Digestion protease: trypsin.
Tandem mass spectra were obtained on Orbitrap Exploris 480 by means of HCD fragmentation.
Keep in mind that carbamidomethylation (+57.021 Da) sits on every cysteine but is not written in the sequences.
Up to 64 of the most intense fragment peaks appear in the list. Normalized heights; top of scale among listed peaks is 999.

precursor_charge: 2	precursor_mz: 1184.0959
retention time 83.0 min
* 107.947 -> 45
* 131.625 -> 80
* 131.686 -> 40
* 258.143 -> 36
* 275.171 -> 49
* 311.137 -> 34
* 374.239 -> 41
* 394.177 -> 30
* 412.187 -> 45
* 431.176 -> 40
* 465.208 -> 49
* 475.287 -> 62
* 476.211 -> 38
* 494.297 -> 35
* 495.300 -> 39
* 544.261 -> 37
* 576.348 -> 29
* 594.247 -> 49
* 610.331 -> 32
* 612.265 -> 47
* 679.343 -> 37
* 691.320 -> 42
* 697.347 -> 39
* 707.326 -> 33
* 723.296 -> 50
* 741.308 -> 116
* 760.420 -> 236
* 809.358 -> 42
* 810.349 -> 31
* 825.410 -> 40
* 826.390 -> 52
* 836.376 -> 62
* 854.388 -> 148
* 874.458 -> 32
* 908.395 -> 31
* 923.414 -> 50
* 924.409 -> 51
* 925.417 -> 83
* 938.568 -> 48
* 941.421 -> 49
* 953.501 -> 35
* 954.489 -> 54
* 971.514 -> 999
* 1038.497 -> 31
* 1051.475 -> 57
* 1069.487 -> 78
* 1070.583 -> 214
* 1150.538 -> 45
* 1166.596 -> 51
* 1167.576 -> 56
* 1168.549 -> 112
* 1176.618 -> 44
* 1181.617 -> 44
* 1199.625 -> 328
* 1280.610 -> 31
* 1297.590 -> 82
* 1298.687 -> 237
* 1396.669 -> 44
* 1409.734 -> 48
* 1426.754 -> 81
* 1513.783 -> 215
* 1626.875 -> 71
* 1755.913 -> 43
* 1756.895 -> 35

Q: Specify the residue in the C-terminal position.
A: K, that is, lysine.

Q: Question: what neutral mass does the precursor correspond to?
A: 2366.177 Da, found by subtracting 1.00728 from the m/z and multiplying the difference by 2.

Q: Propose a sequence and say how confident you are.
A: FYTAEELSQVEVPNPSTTVQK (90%)

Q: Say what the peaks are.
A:
258.14,y2-NH3
275.17,y2
311.14,b2
374.24,y3
394.18,b3-H2O
412.19,b3
431.18,int(TAEE)
465.21,b4-H2O
475.29,y4
612.27,b5
723.30,b6-H2O
741.31,b6
760.42,y7
836.38,b7-H2O
854.39,b7
874.46,y8
923.41,b8-H2O
941.42,b8
953.50,y9-H2O
954.49,y9-NH3
971.51,y9
1051.48,b9-H2O
1069.49,b9
1070.58,y10
1150.54,b10-H2O
1168.55,b10
1181.62,y11-H2O
1199.63,y11
1297.59,b11
1298.69,y12
1396.67,b12
1409.73,y13-NH3
1426.75,y13
1513.78,y14
1626.88,y15
1755.91,y16

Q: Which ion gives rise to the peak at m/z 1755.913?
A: The peak at m/z 1755.913 is y16: the last 16 residues (ELSQVEVPNPSTTVQK), charge 1+.

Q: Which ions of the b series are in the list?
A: b2, b3, b5, b6, b7, b8, b9, b10, b11 and b12.

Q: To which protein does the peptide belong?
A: Cobalt-precorrin-4 C(11)-methyltransferase (cbiF, A0A6N2U9V2, Bacteroides intestinalis), residues 398 to 418 (other genes whose proteins hold it: 1).

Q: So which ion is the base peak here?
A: You are looking at y9 at m/z 971.514, which corresponds to the last 9 residues (PNPSTTVQK), charge 1+.